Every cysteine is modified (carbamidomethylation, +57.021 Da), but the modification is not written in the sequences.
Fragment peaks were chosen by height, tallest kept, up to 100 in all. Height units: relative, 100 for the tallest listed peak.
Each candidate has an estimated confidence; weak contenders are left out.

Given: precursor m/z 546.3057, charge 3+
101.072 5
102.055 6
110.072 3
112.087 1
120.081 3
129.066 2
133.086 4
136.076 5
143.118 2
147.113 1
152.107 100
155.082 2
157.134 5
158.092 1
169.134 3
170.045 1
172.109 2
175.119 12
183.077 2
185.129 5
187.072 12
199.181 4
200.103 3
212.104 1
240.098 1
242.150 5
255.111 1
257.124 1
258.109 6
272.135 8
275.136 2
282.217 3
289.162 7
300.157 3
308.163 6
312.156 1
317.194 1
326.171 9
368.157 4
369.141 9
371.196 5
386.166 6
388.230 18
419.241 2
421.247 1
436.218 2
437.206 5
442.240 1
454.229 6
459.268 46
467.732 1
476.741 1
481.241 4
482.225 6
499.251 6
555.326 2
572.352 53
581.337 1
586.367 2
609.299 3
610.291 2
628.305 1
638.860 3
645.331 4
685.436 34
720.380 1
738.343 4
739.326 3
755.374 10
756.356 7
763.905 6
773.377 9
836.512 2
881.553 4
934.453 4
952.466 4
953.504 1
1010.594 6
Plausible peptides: {"QAGELQEK[Crotonyl]LIAVNR": "99%"}
Calculated monoisotopic mass: 1635.8944 Da; Mass error: +0.5 ppm; Bonds covered: 12 of 13; Organism: Escherichia coli; Observed mass: 1635.895 Da; Residues the ladder does not order: Q1-A2
Identified fragments:
a1: 101.07
immonium E: 102.06
immonium R-17: 112.09
internal-AG: 129.07
internal-IA-28: 157.13
y1-17: 158.09
a2: 172.11
y1: 175.12
b2-17: 183.08
internal-IA: 185.13
internal-GE: 187.07
b2: 200.10
b3-17: 240.10
internal-LQ: 242.15
b3: 257.12
internal-QE: 258.11
y2-17: 272.14
y2: 289.16
internal-GEL: 300.16
internal-EK[Crotonyl]-18: 308.16
internal-EK[Crotonyl]: 326.17
b4-18: 368.16
b4-17: 369.14
internal-ELQ: 371.20
b4: 386.17
y3: 388.23
internal-QEK[Crotonyl]-18: 436.22
y4-17: 442.24
internal-QEK[Crotonyl]: 454.23
y4: 459.27
b8-18^2: 467.73
b8^2: 476.74
b5-18: 481.24
b5-17: 482.23
b5: 499.25
y5-17: 555.33
y5: 572.35
b6-18: 609.30
y6: 685.44
b7-18: 738.34
b7-17: 739.33
b7: 756.36
y7: 881.55
b8: 952.47
y8: 1010.59

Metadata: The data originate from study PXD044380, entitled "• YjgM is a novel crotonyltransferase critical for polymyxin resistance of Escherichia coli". The analysed material came from Escherichia coli. Recorded for this sample: material: whole-cell protein; genotype: wild type; extract: crotonyl-lysine peptide enrichment. Digestion: trypsin. Instrument: Q Exactive (fragmentation by HCD).